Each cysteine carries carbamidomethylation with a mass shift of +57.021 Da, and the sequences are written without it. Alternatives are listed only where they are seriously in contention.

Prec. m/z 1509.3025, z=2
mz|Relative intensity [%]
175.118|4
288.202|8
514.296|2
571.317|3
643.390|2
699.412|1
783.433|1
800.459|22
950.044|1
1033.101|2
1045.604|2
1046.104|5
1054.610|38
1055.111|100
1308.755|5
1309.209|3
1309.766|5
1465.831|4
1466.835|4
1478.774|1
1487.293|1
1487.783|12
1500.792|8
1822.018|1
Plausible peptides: {"TATESFASDPILYRPVAVALDTKGPEIR": "good, 90%"}
Mods: none | Source protein: Pyruvate kinase PKM (PKM, P14618) | Protein positions: 93-120 | Taxon: Homo sapiens | Residues the ladder does not order: T1-D9, P10-R14, P15-D21, P25-E26
Peak identities:
175.12	y1
288.20	y2
514.30	y4
571.32	y5
699.41	y6
800.46	y7
1465.83	y14
1054.61	y19^2
783.43	y7-NH3
1045.60	y19-H2O^2
1046.10	y19-NH3^2
1500.79	precursor-NH3^2
643.39	int(PILYR)
1466.84	y14+i

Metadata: Origin (species): Homo sapiens. Conditions of this sample: clinical group: histologically normal; time: fetal; material: testis; extract: basic reversed-phase peptide fractionation; method: basic reversed-phase fractionation, LTQ Orbitrap Elite; fraction: 24. Proteins were cut into peptides with trypsin. Ions fragmented via HCD.